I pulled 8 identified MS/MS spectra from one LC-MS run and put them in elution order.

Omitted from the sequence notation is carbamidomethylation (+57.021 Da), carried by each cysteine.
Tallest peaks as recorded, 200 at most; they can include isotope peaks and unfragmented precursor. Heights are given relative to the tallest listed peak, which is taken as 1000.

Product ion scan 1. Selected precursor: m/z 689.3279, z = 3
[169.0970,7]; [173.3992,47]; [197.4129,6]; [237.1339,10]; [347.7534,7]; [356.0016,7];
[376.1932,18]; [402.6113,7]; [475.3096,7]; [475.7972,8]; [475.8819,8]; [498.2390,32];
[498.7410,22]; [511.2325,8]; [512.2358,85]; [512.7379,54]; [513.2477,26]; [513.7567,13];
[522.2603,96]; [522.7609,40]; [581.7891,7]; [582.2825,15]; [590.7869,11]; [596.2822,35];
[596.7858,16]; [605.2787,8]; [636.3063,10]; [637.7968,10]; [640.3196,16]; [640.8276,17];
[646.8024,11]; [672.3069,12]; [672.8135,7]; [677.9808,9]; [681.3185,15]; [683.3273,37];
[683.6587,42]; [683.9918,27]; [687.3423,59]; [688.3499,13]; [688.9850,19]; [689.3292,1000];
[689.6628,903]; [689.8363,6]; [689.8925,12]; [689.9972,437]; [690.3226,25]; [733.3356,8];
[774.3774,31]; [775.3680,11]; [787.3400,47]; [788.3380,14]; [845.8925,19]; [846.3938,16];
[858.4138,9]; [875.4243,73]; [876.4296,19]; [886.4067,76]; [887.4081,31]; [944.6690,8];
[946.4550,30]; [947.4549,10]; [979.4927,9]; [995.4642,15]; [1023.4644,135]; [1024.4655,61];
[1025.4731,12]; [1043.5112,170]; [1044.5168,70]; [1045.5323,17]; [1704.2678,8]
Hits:
- WREEGEVHPATSPVDNSR, 90%
Backbone bonds with an ion: 8 of 17 | Organism: Ferrimicrobium acidiphilum | Neutral mass: 2064.962 Da
Assignments:
  169.0970 int. PA
  237.1339 int. VH
  376.1932 y3
  512.2358 b8++
  512.7379 b8++ isotope
  513.2477 y10-H2O++
  522.2603 y10++
  522.7609 y10++ isotope
  581.7891 y11-H2O++
  582.2825 y11-NH3++
  590.7869 y11++
  596.2822 b10++
  596.7858 b10++ isotope
  637.7968 b11-H2O++
  640.3196 y12++
  646.8024 b11++
  681.3185 b12-H2O++
  683.3273 p-H2O+++
  683.6587 p-H2O+++ isotope
  683.9918 p-H2O+++ 2nd isotope
  687.3423 y6
  688.3499 y6 isotope
  689.3292 p+++
  689.6628 p+++ isotope
  689.9972 p+++ 2nd isotope
  774.3774 y7
  787.3400 b6
  788.3380 b6 isotope
  845.8925 b15++
  846.3938 b15++ isotope
  858.4138 a7
  875.4243 y8
  876.4296 y8 isotope
  886.4067 b7
  887.4081 b7 isotope
  946.4550 y9
  947.4549 y9 isotope
  995.4642 a8
  1023.4644 b8
  1024.4655 b8 isotope
  1025.4731 b8 2nd isotope
  1043.5112 y10
  1044.5168 y10 isotope

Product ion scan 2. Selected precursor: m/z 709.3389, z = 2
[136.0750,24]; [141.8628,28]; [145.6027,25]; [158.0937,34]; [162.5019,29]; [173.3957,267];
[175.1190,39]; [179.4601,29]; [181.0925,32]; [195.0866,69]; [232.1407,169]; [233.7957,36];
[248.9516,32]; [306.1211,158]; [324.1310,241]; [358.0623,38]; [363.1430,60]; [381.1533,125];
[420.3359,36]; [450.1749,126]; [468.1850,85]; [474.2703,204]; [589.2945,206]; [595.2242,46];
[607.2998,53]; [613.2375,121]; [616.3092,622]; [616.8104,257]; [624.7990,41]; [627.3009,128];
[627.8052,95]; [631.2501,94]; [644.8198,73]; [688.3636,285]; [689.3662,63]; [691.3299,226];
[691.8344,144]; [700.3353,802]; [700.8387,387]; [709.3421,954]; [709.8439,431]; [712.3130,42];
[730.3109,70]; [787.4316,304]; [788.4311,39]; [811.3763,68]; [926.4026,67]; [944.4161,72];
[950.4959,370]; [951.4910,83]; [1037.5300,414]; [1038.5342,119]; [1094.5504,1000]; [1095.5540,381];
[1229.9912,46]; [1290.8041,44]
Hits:
- EGHGSYVVDIEGR, 99%
Backbone bonds with an ion: 11 of 12 | Organism: Ferrimicrobium acidiphilum | Neutral mass: 1416.663 Da
Assignments:
  136.0750 Y immonium
  158.0937 y1-NH3
  175.1190 y1
  195.0866 int. GH
  232.1407 y2
  306.1211 b3-H2O
  324.1310 b3
  363.1430 b4-H2O
  381.1533 b4
  450.1749 b5-H2O
  468.1850 b5
  474.2703 y4
  589.2945 y5
  607.2998 y11-H2O++
  613.2375 b6-H2O
  616.3092 y11++
  616.8104 y11++ isotope
  631.2501 b6
  644.8198 y12++
  688.3636 y6
  689.3662 y6 isotope
  700.3353 p-H2O++
  700.8387 p-H2O++ isotope
  709.3421 p++
  709.8439 p++ isotope
  712.3130 b7-H2O
  730.3109 b7
  787.4316 y7
  788.4311 y7 isotope
  811.3763 b8-H2O
  926.4026 b9-H2O
  944.4161 b9
  950.4959 y8
  951.4910 y8 isotope
  1037.5300 y9
  1038.5342 y9 isotope
  1094.5504 y10
  1095.5540 y10 isotope

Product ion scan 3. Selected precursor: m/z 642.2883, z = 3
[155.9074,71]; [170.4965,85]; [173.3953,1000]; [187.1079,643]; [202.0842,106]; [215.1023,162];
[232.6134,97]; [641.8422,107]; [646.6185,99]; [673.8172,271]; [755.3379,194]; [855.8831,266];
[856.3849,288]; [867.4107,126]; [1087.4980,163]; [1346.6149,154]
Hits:
- DVSNYGTTGYYWHYAK, 90%
Backbone bonds with an ion: 5 of 15 | Organism: Ferrimicrobium acidiphilum | Neutral mass: 1923.843 Da
Assignments:
  187.1079 a2
  215.1023 b2
  673.8172 y11++
  755.3379 y12++
  855.8831 y14++
  856.3849 y14++ isotope
  867.4107 y6
  1087.4980 y8
  1346.6149 y11

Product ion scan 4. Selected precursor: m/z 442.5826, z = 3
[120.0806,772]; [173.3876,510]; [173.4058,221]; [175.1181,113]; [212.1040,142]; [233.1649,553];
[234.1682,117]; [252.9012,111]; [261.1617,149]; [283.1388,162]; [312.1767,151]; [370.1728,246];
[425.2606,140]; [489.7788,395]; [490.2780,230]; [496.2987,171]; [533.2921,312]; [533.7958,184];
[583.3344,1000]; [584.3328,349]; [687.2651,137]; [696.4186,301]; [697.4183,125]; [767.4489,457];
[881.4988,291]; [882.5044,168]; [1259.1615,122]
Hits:
- FLSPNALSALHR, 99%
Backbone bonds with an ion: 10 of 11 | Organism: Ferrimicrobium acidiphilum | Neutral mass: 1324.726 Da
Assignments:
  120.0806 F immonium
  175.1181 y1
  212.1040 int. PN
  233.1649 a2
  234.1682 a2 isotope
  261.1617 b2
  283.1388 int. PNA
  312.1767 y2
  370.1728 int. SPNA
  425.2606 y3
  489.7788 y9++
  490.2780 y9++ isotope
  496.2987 y4
  533.2921 y10++
  533.7958 y10++ isotope
  583.3344 y5
  584.3328 y5 isotope
  696.4186 y6
  697.4183 y6 isotope
  767.4489 y7
  881.4988 y8
  882.5044 y8 isotope

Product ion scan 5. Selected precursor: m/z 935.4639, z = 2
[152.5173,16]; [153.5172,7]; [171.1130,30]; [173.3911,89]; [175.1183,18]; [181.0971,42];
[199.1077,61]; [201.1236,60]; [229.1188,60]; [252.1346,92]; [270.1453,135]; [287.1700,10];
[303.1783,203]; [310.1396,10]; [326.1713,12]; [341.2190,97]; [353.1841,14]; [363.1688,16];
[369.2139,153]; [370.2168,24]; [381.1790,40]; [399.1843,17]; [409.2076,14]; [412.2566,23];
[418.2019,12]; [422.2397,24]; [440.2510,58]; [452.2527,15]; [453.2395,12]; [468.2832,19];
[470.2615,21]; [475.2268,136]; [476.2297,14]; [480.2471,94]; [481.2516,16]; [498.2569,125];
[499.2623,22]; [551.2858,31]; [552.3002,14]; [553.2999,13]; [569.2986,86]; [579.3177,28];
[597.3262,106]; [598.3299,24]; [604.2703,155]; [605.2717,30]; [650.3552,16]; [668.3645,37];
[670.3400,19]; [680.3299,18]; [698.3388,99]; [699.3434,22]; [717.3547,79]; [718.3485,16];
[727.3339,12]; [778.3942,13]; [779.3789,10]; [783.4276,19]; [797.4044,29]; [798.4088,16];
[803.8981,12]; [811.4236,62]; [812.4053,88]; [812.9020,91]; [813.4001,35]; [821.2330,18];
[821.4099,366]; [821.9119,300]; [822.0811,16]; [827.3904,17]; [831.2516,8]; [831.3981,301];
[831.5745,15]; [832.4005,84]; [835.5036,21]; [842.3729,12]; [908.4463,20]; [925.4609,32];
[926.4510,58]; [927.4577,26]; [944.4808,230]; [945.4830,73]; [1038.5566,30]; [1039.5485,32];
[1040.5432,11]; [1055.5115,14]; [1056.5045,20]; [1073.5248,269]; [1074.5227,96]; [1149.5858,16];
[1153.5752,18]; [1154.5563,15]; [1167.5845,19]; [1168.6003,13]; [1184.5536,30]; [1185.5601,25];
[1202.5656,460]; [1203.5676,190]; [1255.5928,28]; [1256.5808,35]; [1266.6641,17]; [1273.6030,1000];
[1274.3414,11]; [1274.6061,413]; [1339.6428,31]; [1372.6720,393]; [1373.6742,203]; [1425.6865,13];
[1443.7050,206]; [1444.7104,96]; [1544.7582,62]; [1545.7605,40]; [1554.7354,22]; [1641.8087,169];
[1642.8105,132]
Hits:
- VEPTAVAEEINIEGDQR, 99%
Backbone bonds with an ion: 15 of 16 | Organism: Ferrimicrobium acidiphilum | Neutral mass: 1868.913 Da
Assignments:
  171.1130 int. AV
  175.1183 y1
  181.0971 int. PT-H2O
  199.1077 int. PT
  201.1236 a2
  229.1188 b2
  252.1346 int. PTA-H2O
  270.1453 int. PTA
  303.1783 y2
  326.1713 b3
  341.2190 int. INI
  369.2139 int. PTAV
  370.2168 int. PTAV isotope
  409.2076 b4-H2O
  418.2019 y3
  440.2510 int. PTAVA
  470.2615 a5
  475.2268 y4
  476.2297 y4 isotope
  480.2471 b5-H2O
  481.2516 b5-H2O isotope
  498.2569 b5
  499.2623 b5 isotope
  579.3177 b6-H2O
  597.3262 b6
  598.3299 b6 isotope
  604.2703 y5
  605.2717 y5 isotope
  650.3552 b7-H2O
  668.3645 b7
  717.3547 y6
  797.4044 b8
  798.4088 b8 isotope
  812.4053 y15-H2O++
  812.9020 y15-H2O++ isotope
  813.4001 y15-H2O++ 2nd isotope
  821.4099 y15++
  821.9119 y15++ isotope
  831.3981 y7
  832.4005 y7 isotope
  908.4463 b9-H2O
  926.4510 b9
  927.4577 b9 isotope
  944.4808 y8
  945.4830 y8 isotope
  1055.5115 y9-H2O
  1056.5045 y9-NH3
  1073.5248 y9
  1074.5227 y9 isotope
  1153.5752 b11
  1184.5536 y10-H2O
  1185.5601 y10-H2O isotope
  1202.5656 y10
  1203.5676 y10 isotope
  1255.5928 y11-H2O
  1256.5808 y11-NH3
  1266.6641 b12
  1273.6030 y11
  1274.6061 y11 isotope
  1372.6720 y12
  1373.6742 y12 isotope
  1443.7050 y13
  1444.7104 y13 isotope
  1544.7582 y14
  1545.7605 y14 isotope
  1641.8087 y15
  1642.8105 y15 isotope

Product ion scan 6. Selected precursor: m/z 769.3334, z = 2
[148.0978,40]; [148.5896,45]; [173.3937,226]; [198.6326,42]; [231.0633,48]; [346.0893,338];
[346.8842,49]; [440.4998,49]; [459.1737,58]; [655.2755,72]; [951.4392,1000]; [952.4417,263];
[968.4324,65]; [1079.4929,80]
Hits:
- DDDLQPAQSMFDR, 90%
Backbone bonds with an ion: 4 of 12 | Organism: Ferrimicrobium acidiphilum | Neutral mass: 1536.652 Da
Assignments:
  231.0633 b2
  346.0893 b3
  459.1737 b4
  951.4392 y8
  952.4417 y8 isotope
  1079.4929 y9

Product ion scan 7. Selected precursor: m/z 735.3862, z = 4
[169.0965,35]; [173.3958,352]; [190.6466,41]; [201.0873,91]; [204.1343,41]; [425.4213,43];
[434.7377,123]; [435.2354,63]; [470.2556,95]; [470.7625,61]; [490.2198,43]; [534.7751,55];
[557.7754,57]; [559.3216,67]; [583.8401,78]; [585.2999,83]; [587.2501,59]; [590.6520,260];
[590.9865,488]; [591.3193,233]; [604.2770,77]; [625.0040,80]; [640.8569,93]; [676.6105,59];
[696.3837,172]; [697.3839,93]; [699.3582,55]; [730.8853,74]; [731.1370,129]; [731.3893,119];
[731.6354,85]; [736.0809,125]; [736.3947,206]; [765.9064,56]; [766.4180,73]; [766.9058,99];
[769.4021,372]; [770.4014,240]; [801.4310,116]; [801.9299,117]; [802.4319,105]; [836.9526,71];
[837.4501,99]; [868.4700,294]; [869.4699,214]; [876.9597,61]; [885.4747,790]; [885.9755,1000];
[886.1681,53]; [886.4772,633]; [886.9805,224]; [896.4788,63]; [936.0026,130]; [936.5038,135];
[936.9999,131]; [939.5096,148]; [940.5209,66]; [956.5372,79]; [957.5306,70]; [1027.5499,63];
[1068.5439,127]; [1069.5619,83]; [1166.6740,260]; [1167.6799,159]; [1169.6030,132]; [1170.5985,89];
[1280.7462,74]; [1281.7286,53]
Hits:
- FAHAASLAVAETPAASYNPLFIHGGAGLGK, 90%
Backbone bonds with an ion: 14 of 29 | Organism: Ferrimicrobium acidiphilum | Neutral mass: 2937.516 Da
Assignments:
  169.0965 int. PA
  201.0873 int. AE
  204.1343 y2
  434.7377 b9++
  435.2354 b9++ isotope
  470.2556 b10++
  534.7751 b11++
  559.3216 y7
  583.8401 y12++
  585.2999 b12++
  590.6520 y18+++
  590.9865 y18+++ isotope
  591.3193 y18+++ 2nd isotope
  604.2770 int. PAASYN
  640.8569 y13++
  696.3837 y8
  697.3839 y8 isotope
  730.8853 p-H2O++++
  731.1370 p-NH3++++
  731.3893 p-NH3++++ isotope
  731.6354 p-NH3++++ 2nd isotope
  765.9064 y15++
  769.4021 b8
  770.4014 b8 isotope
  801.4310 y16++
  801.9299 y16++ isotope
  802.4319 y16++ 2nd isotope
  836.9526 y17++
  837.4501 y17++ isotope
  868.4700 b9
  869.4699 b9 isotope
  876.9597 y18-NH3++
  885.4747 y18++
  885.9755 y18++ isotope
  886.4772 y18++ 2nd isotope
  886.9805 y18++ 3rd isotope
  936.0026 y19++
  936.5038 y19++ isotope
  936.9999 y19++ 2nd isotope
  939.5096 b10
  940.5209 b10 isotope
  956.5372 y10
  1068.5439 b11
  1166.6740 y12
  1167.6799 y12 isotope
  1169.6030 b12
  1170.5985 b12 isotope

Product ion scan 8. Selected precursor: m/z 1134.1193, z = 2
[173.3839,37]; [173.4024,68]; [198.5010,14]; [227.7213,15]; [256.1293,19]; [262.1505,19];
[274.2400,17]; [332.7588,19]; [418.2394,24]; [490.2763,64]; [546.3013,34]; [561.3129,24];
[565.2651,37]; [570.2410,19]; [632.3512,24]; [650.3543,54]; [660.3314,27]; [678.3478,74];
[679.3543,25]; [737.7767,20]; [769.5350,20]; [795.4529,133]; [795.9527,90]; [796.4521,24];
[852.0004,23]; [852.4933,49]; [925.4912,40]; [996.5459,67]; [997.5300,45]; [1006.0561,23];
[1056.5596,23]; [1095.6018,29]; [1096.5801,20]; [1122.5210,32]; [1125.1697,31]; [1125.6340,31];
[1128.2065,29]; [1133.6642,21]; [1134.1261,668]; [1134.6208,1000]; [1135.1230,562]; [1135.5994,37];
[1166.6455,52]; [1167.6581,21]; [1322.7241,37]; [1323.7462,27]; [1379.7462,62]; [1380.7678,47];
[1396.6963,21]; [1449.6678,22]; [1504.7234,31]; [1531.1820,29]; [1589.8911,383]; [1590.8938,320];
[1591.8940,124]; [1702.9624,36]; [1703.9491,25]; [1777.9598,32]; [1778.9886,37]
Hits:
- GVTSGYLPLGGVAVAGHVAAPFAR, 90%
Backbone bonds with an ion: 11 of 23 | Organism: Ferrimicrobium acidiphilum | Neutral mass: 2266.224 Da
Assignments:
  490.2763 y4
  561.3129 y5
  565.2651 b6
  632.3512 y6
  650.3543 a7
  660.3314 b7-H2O
  678.3478 b7
  679.3543 b7 isotope
  795.4529 y17++
  795.9527 y17++ isotope
  796.4521 y17++ 2nd isotope
  852.0004 y18++
  925.4912 y9
  996.5459 y10
  1095.6018 y11
  1166.6455 y12
  1167.6581 y12 isotope
  1322.7241 y14
  1379.7462 y15
  1589.8911 y17
  1590.8938 y17 isotope
  1591.8940 y17 2nd isotope
  1702.9624 y18
  1777.9598 b20

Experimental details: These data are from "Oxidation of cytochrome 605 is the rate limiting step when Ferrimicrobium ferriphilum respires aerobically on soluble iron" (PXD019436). The sample originates from Ferrimicrobium acidiphilum DSM 19497. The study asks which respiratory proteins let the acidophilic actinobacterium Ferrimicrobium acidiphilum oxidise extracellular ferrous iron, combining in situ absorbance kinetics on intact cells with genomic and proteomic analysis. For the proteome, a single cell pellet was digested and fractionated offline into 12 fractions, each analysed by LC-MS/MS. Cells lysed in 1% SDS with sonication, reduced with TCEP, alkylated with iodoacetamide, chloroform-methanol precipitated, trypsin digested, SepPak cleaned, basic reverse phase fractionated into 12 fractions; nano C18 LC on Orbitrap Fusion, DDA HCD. Sample conditions: run type: fraction series; strain: DSM 19497; material: cells; fraction: basic reverse phase fraction 04. Proteolysis: trypsin. Fragmentation by HCD; spectra measured on Orbitrap Fusion.